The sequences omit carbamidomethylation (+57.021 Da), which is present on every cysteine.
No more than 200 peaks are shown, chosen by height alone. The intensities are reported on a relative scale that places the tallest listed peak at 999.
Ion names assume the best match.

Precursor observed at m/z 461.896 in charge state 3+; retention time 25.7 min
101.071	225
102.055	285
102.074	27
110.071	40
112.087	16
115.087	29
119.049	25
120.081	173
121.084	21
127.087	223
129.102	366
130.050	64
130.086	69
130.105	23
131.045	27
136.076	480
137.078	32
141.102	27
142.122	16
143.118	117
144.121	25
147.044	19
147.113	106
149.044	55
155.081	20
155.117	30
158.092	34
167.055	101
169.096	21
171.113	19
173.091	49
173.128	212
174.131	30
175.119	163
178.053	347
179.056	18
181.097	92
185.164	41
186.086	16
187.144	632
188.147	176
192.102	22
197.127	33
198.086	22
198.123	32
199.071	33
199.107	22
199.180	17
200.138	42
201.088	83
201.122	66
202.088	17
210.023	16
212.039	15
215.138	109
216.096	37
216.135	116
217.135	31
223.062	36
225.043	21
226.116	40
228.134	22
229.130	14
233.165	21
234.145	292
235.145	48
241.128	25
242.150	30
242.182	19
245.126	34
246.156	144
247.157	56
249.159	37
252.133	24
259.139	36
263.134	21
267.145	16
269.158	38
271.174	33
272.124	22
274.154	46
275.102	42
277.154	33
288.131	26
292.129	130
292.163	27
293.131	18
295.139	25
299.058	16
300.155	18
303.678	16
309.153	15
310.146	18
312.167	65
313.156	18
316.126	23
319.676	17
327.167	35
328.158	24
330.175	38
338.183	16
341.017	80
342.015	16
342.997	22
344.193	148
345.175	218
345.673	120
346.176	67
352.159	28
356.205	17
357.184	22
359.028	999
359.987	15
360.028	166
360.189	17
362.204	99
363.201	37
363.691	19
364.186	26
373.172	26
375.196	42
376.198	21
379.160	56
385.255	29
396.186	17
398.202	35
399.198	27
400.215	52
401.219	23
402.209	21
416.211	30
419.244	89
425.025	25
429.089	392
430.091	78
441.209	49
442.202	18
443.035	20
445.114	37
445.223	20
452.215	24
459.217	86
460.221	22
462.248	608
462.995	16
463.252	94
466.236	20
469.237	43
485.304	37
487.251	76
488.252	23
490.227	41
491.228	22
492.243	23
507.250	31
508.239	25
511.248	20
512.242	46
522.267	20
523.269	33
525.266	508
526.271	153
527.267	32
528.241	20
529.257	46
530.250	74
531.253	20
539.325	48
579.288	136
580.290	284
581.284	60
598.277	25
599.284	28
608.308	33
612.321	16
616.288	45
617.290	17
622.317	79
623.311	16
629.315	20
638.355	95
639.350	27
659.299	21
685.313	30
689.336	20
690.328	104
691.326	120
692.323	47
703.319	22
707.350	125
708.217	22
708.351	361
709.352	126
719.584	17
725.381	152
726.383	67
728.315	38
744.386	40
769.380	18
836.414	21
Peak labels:
  147.113 y1
  234.145 y2
  362.204 y3
  525.266 y4
  263.134 y4++
  638.355 y5
  319.676 y5++
  725.381 y6
  363.201 y6++
  131.045 b1
  259.139 b2
  330.175 b3
  459.217 b4
  530.250 b5
  659.299 b6
  129.102 y1-H2O
  130.086 y1-NH3
  216.135 y2-H2O
  344.193 y3-H2O
  345.175 y3-NH3
  173.091 y3-NH3++
  507.250 y4-H2O
  508.239 y4-NH3
  708.351 y6-NH3
  836.414 y7-H2O
  241.128 b2-H2O
  312.167 b3-H2O
  313.156 b3-NH3
  441.209 b4-H2O
  512.242 b5-H2O
  728.315 b7-H2O
  272.124 int(AEA)
  346.176 int(SLY-H2O)
  364.186 int(SLY)
  379.160 int(YQS)
  492.243 int(SLYQ)
  101.071 Q immonium
  102.055 E immonium
  136.076 Y immonium
  102.074 Q immonium iso1
  130.105 y1-H2O iso1
  137.078 Y immonium iso1
  235.145 y2 iso1
  460.221 b4 iso1
  526.271 y4 iso1
  531.253 b5 iso1
  709.352 y6-NH3 iso1
  726.383 y6 iso1
Assignment: (+43.01)-SKAEAESLYQSK (probable)
Modifications: carbamylation on the N-terminus
Formula: C58H94N16O23
Intensity explained: 34%
Bond coverage: 11 of 11
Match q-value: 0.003
Organism: Homo sapiens
Order not shown by the fragments: none

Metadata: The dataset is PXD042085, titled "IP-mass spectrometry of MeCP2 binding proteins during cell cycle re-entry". Sample organism: Mus musculus. Sample conditions: strain: NIH3T3; material: cells; time: 9 hours. Proteins were proteolysed with trypsin. Mass spectrometer used: Q Exactive.